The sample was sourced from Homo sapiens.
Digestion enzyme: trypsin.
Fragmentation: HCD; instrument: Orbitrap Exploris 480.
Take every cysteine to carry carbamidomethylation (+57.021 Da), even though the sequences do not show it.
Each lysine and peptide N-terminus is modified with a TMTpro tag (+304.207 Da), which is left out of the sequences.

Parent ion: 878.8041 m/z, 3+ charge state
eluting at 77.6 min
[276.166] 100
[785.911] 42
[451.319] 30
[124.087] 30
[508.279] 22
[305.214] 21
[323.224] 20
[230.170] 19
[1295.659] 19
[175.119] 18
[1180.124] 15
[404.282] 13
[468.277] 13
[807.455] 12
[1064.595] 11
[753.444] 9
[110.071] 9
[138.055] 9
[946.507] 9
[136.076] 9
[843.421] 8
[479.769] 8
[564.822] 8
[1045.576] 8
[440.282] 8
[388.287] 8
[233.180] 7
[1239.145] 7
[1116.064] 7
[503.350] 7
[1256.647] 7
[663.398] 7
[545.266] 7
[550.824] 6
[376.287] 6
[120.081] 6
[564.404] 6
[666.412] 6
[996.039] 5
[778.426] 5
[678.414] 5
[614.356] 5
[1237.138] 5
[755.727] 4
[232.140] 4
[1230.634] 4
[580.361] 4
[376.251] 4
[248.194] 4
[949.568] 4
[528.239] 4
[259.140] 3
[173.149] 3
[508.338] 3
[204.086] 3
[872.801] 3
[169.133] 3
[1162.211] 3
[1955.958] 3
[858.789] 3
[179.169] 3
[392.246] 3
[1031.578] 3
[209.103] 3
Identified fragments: y1 at 175.119, y2 at 276.166, y5 at 545.266, y12 at 1256.647, y15²⁺ at 785.911, y16²⁺ at 843.421, y21²⁺ at 1116.064, b1 at 404.282, b2 at 503.350, b3 at 666.412, b4 at 753.444, b6 at 949.568, b7 at 1064.595, b15²⁺ at 946.507, b16²⁺ at 996.039, b17²⁺ at 1045.576, b20²⁺ at 1180.124, y2-NH3 at 259.140, y5-NH3 at 528.239, a1 at 376.287, prec-H2O³⁺ at 872.801, imm. Y at 136.076, whole tag at 305.214
Best hit: VVYSPVDGTRPSESIVVPGN[Deamidated]TR
Probability: 99%
PTMs: deamidation on N20
Chemical formula: C109[13C]7H189N29[15N]2O38
Precursor error: -3.1 ppm
Share of listed intensity explained: 49%
Bonds covered: 12 of 21
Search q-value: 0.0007
From protein: Collagen alpha-1(XII) chain (COL12A1, Q99715)
Position in protein: 1966-1987